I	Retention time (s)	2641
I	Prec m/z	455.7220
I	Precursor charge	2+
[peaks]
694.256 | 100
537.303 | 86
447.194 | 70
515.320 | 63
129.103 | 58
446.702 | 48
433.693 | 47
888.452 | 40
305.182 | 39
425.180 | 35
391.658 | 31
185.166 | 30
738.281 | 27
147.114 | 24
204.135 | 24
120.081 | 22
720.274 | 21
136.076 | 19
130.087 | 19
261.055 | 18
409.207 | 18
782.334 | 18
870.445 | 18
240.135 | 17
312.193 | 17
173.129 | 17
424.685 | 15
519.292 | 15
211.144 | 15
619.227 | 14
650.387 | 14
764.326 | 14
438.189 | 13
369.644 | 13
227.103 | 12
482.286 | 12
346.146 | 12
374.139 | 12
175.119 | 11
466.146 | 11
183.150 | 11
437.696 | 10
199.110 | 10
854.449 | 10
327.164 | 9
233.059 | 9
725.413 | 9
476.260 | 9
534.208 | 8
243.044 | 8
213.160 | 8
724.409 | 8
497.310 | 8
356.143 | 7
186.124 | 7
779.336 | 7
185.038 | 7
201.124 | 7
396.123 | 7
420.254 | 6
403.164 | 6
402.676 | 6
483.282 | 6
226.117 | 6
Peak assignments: 129.10 y1-H2O | 305.18 y3 | 147.11 y1 | 204.14 y2 | 130.09 y1-NH3 | 782.33 y7 | 240.14 b2-NH3 | 764.33 b7 | 186.12 y2-H2O | 403.16 b3-NH3
Assignment: KQM(diox)ADTGK
ID confidence: weak

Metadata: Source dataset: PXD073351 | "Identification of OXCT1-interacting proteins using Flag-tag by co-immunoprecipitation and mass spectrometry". Organism: Homo sapiens. The sample: strain: Huh7; material: cells; extract: Flag immunoprecipitate, in-gel trypsin digest. Digestion protease: trypsin. Which instrument and fragmentation? Q Exactive HF-X and HCD.